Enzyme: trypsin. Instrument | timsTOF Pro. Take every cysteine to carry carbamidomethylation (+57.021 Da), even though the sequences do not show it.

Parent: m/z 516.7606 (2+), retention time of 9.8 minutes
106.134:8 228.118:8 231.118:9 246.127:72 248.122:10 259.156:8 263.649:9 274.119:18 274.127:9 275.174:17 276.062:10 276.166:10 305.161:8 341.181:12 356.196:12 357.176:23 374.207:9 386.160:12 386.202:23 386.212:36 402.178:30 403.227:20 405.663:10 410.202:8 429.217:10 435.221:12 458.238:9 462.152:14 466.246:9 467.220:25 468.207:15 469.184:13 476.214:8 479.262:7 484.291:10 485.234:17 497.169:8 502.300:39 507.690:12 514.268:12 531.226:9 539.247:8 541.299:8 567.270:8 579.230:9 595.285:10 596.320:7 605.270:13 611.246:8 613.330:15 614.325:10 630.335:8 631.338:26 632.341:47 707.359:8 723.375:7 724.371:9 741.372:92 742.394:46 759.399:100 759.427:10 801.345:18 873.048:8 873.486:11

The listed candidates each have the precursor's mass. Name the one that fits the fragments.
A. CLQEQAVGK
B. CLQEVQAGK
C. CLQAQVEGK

Which one? B, CLQEVQAGK. Compare the matched b and y ions: 6 for A, 8 for B and 4 for C.

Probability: 0.99
Assigned peaks: a2 (246.127), b2 (274.119), y3 (275.174), internal-QEV (357.176), y4-NH3 (386.202), b3 (402.178), y4 (403.227), internal-QEVQ (485.234), y5 (502.300), b4 (531.226), y6-H2O (613.330), y6-NH3 (614.325), y6 (631.338), y7 (759.399)